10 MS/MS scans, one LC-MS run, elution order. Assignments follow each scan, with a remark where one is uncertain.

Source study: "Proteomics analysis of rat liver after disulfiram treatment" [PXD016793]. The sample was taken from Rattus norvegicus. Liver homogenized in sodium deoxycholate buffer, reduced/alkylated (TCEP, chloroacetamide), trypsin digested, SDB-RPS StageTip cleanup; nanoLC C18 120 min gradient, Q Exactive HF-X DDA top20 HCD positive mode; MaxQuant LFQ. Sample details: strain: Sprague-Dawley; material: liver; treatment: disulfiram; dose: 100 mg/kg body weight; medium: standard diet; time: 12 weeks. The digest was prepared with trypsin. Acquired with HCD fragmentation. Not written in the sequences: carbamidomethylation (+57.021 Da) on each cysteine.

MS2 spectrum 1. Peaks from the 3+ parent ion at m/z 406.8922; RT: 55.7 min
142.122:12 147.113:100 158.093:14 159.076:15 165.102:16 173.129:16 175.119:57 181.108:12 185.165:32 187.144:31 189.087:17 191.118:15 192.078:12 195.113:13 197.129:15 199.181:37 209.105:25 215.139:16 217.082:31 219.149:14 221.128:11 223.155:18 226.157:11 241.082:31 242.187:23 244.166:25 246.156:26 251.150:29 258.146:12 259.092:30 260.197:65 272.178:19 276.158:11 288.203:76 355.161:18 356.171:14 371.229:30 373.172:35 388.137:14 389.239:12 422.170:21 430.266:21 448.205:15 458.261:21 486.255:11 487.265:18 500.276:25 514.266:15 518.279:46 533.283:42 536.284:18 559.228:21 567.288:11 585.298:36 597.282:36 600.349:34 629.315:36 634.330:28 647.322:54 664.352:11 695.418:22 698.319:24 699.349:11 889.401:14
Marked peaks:
ion	m/z
y1	147.11
b2	242.19
y2	260.20
y3-H2O	371.23
EEE internal	388.14
y3	389.24
a4	430.27
b4	458.26
y4-H2O	500.28
y4	518.28
b9++	536.28
y5-H2O	629.32
y5	647.32
Match: IKSEIEEELK via the M+1 peak - 99%
Modified residues: none
Calculated monoisotopic mass: 1216.6551 Da
Observed mass: 1217.655 Da (M+1 peak)
Stretches of unproven order: I1-K2, S3-E4

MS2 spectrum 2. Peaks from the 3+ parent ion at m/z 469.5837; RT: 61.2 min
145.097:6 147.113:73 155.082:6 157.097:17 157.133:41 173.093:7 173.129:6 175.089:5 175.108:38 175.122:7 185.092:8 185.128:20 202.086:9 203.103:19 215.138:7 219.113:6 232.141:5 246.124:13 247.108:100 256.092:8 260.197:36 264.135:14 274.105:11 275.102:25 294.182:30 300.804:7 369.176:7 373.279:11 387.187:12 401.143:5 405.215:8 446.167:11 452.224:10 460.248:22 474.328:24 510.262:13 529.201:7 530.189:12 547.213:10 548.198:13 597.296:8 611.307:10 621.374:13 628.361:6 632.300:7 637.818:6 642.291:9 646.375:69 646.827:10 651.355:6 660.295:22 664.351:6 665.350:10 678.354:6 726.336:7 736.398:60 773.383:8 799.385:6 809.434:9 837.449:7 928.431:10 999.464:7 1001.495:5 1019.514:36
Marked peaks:
ion	m/z
y1	147.11
a2	157.13
b2	185.13
y2	294.18
y3-H2O	405.22
y8++	510.26
PERVD internal	597.30
y10++	611.31
y11-H2O++	637.82
y11++	646.83
y8-H2O	1001.50
y8	1019.51
Match: LATTPERVDEFK via the M+1 peak - 80%; or anything else - 20%
Observed mass: 1405.729 Da (M+1 peak)

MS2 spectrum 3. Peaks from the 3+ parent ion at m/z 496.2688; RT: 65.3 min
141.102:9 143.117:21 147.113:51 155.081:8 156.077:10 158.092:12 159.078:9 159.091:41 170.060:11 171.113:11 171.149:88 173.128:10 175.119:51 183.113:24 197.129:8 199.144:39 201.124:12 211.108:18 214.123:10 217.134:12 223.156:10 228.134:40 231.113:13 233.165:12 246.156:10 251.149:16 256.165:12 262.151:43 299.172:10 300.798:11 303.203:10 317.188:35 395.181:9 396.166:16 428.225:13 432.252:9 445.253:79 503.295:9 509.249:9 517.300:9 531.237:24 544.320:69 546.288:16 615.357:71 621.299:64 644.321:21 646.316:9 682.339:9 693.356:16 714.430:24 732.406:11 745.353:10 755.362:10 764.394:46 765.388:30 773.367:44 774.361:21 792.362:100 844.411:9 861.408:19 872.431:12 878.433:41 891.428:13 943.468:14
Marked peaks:
ion	m/z
y1-NH3	158.09
y1	175.12
y2	246.16
AVQ internal	299.17
y3	317.19
y4-NH3	428.23
y4	445.25
b5	531.24
y5	544.32
y6	615.36
b6	644.32
y7	714.43
b7-H2O	755.36
b7	773.37
b8	872.43
b9	943.47
Match: SGKEEIEVAVQAAR - 99%
Modified residues: none
Calculated monoisotopic mass: 1485.7787 Da
Observed mass: 1485.785 Da
Stretches of unproven order: S1-E5

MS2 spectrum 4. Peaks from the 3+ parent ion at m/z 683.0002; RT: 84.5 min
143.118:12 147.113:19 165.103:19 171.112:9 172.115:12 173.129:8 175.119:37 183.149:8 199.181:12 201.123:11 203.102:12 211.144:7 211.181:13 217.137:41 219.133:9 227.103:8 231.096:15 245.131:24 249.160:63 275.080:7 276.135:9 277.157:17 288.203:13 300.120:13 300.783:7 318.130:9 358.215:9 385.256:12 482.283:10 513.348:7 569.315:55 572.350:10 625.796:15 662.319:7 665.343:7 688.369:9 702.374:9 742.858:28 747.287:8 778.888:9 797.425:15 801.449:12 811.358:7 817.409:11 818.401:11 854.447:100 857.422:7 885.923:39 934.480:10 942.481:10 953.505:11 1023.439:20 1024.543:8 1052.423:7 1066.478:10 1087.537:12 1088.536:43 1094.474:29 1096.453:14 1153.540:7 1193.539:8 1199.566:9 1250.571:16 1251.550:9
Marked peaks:
ion	m/z
LG-CO internal	143.12
LG internal	171.11
y1	175.12
a2	249.16
b2	277.16
y2	288.20
y4	482.28
y5	569.32
y14++	742.86
y7	797.43
b7	811.36
y8	854.45
y17++	885.92
y9	953.51
b9	1023.44
y10	1024.54
a10	1066.48
b10	1094.47
b11	1193.54
b12	1250.57
Match: YLGTQPEPDAVGLDSGHIR + a sodium ion in place of a proton (+21.982 Da) (site open) - 90%
From protein: Thiosulfate sulfurtransferase (Tst, P24329)
Observed mass: 2045.979 Da

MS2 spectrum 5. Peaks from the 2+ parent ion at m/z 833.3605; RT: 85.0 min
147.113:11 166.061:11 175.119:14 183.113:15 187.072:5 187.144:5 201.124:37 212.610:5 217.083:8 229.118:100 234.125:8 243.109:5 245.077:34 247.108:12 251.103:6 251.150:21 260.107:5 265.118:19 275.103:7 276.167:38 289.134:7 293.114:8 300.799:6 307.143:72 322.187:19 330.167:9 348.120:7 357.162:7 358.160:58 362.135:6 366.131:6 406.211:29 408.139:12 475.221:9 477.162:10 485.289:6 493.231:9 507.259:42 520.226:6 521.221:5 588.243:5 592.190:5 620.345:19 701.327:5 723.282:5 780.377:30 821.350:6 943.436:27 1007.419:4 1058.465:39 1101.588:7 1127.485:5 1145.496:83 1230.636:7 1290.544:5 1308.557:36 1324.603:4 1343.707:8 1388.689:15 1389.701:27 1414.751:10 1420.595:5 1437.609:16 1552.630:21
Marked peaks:
ion	m/z
y1	147.11
a2	201.12
DE-CO internal	217.08
b2	229.12
DE internal	245.08
YS internal	251.10
VC internal	260.11
EY-CO internal	265.12
EY-H2O internal	275.10
y2-H2O	289.13
EY internal	293.11
y2	307.14
a3	330.17
YSD-H2O internal	348.12
b3	358.16
YSD internal	366.13
y3	406.21
DEY internal	408.14
a4	493.23
y4	507.26
b4	521.22
y5	620.35
b6	723.28
y6	780.38
y7	943.44
y8	1058.47
y9-H2O	1127.49
y9	1145.50
y10-H2O	1290.54
y10	1308.56
y11	1437.61
y12	1552.63
Match: IDEYSDYCLTVCK - 99%
Modified residues: only the fixed ones
Calculated monoisotopic mass: 1664.7062 Da
Observed mass: 1664.706 Da
Stretches of unproven order: none

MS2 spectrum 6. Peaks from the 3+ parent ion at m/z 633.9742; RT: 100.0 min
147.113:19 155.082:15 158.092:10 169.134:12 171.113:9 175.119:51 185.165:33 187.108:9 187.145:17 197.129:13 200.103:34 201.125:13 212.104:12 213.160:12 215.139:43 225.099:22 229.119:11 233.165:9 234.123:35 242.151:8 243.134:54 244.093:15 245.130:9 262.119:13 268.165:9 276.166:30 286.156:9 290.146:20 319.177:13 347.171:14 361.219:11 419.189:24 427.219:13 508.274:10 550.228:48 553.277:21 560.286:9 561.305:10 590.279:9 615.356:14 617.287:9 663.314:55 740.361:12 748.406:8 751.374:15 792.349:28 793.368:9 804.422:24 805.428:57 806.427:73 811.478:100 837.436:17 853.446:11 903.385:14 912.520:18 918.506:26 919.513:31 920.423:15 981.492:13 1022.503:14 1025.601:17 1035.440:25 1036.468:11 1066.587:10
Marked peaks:
ion	m/z
y1-NH3	158.09
y1	175.12
a2	234.12
b2	262.12
y2	290.15
y3	419.19
PTID internal	427.22
y4	550.23
b4	553.28
y5	663.31
b6	751.37
y6	792.35
y7-NH3	903.39
y7	920.42
y8	1035.44
Match: NFKYPTIDQELMEDR via the M+1 peak - 99%
Modified residues: none
Calculated monoisotopic mass: 1897.8880 Da
From protein: All-trans-retinol dehydrogenase [NAD(+)] ADH4 (Adh4, Q64563)
Observed mass: 1898.901 Da (M+1 peak)
Stretches of unproven order: N1-F2, K3-Y4, P5-T6

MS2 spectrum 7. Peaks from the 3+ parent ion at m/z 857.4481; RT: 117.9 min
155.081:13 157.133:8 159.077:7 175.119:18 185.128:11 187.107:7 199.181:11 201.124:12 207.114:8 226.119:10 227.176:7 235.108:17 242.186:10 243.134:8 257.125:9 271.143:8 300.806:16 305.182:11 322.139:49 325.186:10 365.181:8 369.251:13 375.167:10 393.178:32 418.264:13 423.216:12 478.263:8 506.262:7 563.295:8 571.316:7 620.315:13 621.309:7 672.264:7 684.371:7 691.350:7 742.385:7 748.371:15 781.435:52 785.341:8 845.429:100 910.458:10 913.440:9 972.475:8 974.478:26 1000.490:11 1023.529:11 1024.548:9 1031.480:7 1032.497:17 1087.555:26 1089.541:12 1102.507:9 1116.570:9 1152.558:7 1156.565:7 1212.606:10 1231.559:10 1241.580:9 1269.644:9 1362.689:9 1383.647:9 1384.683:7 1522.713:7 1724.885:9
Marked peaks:
ion	m/z
y1	175.12
PGA internal	226.12
b2	242.19
GAGA internal	257.13
GAVM[Oxidation] internal	375.17
y9++	423.22
y5	563.30
y6	620.32
PECLGD internal	672.26
y8-CH4SO	684.37
y7	691.35
y8	748.37
y9	845.43
b8	913.44
y10	974.48
y11	1087.56
b11	1212.61
b12	1269.64
b16	1724.89
Match: LKPECLGDISVGNVLEPGAGAVM[Oxidation]AR via the M+1 peak - 90%; or LKPECLGDISVGN[Deamidated]VLEPGAGAVM[Oxidation]AR - 10%
Modified residues: oxidation on M23
Calculated monoisotopic mass: 2568.3040 Da
From protein: 3-ketoacyl-CoA thiolase A, peroxisomal (Acaa1a, P21775)
Observed mass: 2569.322 Da (M+1 peak)
Stretches of unproven order: L1-K2, P3-D8, I9-V11, N13-V14, A21-A24

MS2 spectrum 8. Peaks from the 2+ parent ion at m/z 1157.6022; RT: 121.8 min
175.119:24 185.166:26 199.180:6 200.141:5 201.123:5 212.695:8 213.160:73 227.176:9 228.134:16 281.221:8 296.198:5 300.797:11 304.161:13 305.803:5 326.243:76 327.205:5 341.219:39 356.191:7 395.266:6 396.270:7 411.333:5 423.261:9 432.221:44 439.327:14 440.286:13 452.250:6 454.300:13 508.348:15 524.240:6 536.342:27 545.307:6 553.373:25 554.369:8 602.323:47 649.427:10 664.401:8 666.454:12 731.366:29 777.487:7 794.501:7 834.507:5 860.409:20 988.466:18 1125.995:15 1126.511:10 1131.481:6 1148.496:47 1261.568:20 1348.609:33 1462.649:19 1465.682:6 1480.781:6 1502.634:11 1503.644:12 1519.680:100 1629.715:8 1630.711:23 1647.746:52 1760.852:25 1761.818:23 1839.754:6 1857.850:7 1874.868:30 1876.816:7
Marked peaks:
ion	m/z
y1	175.12
a2	185.17
LL-CO internal	199.18
LN-CO internal	200.14
SL internal	201.12
b2	213.16
LL internal	227.18
LN internal	228.13
y2	304.16
b3	326.24
LLN internal	341.22
NLQ internal	356.19
a4	411.33
y3	432.22
b4	439.33
VLLN internal	440.29
LLNL internal	454.30
b5-NH3	536.34
y4	545.31
b5	553.37
y5	602.32
b6-NH3	649.43
b6	666.45
y6	731.37
b7-NH3	777.49
b7	794.50
b8-NH3	834.51
y7	860.41
y8	988.47
y9-NH3	1131.48
y9	1148.50
y10	1261.57
y11	1348.61
y12	1462.65
y13-NH3	1502.63
y13-NH3 13C	1503.64
y13	1519.68
y14-H2O	1629.72
y14-NH3	1630.71
y14	1647.75
y16-NH3	1857.85
y16	1874.87
Match: LVLLNLQGNSLCQEEGIQER via the M+1 peak - 99%
Modified residues: only the fixed ones
Calculated monoisotopic mass: 2312.1794 Da
From protein: Geranylgeranyl transferase type-2 subunit alpha (Rabggta, Q08602)
Observed mass: 2313.190 Da (M+1 peak)
Stretches of unproven order: L1-V2

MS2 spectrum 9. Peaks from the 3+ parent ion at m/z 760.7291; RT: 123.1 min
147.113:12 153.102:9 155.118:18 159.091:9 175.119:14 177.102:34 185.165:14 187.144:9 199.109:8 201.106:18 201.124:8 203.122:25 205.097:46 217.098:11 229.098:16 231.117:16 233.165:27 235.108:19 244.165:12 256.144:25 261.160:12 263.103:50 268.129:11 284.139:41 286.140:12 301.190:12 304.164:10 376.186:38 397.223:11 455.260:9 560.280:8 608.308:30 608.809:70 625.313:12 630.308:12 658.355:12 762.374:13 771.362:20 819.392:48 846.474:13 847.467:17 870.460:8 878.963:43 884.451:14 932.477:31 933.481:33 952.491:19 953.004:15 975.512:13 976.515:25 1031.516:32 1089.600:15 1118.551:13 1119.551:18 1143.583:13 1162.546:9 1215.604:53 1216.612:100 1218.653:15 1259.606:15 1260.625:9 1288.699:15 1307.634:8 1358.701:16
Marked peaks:
ion	m/z
y1	147.11
b10-NH3++	560.28
y5	658.36
b10-NH3	1119.55
y9	1143.58
y11	1358.70
Match: FELFPTSVSKDELQNHFIK via the M+1 peak - 40%; or anything else - 60%
Observed mass: 2279.165 Da (M+1 peak)

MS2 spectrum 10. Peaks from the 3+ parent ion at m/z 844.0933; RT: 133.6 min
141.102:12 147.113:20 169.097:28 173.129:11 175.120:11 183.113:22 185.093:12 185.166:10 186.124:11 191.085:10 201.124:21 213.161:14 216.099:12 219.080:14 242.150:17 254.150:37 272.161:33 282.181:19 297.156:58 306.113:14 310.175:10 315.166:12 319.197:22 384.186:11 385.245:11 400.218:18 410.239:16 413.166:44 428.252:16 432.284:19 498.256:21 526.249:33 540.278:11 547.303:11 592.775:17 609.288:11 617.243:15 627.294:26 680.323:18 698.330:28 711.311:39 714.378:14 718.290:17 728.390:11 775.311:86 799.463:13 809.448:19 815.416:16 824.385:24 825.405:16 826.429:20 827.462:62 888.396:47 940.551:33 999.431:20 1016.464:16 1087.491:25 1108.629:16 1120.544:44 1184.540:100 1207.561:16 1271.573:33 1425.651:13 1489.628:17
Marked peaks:
ion	m/z
PA-CO internal	141.10
y1	147.11
PA internal	169.10
a2	173.13
b2-H2O	183.11
SP internal	185.09
VI-CO internal	185.17
SM-CO internal	191.09
b2	201.12
VI internal	213.16
QS internal	216.10
SM internal	219.08
LQ internal	242.15
b3-H2O	254.15
b3	272.16
PAQ internal	297.16
SMS internal	306.11
y2	310.18
SAGV internal	315.17
SPAQ internal	384.19
b4	385.25
SALQ internal	400.22
PAQL internal	410.24
y10++	592.78
y4	617.24
y11-H2O++	627.29
y6-CH4SO	711.31
y5	718.29
b8	728.39
y6	775.31
a9	799.46
b9-H2O	809.45
b9	827.46
y7	888.40
b10	940.55
y8-NH3	999.43
y8	1016.46
y9	1087.49
b12-H2O	1108.63
y21-NH3++	1120.54
y10	1184.54
y11	1271.57
y13-CH4SO	1425.65
Match: ISALQSAGVIVSMSPAQLGTCM[Oxidation]YK via the M+2 peak - 99%
Modified residues: oxidation on M22
Calculated monoisotopic mass: 2527.2485 Da
From protein: Succinate--CoA ligase [ADP/GDP-forming] subunit alpha, mitochondrial (Suclg1, P13086)
Observed mass: 2529.258 Da (M+2 peak)
Stretches of unproven order: I1-S2, Q5-G8, V11-M13, C21-M22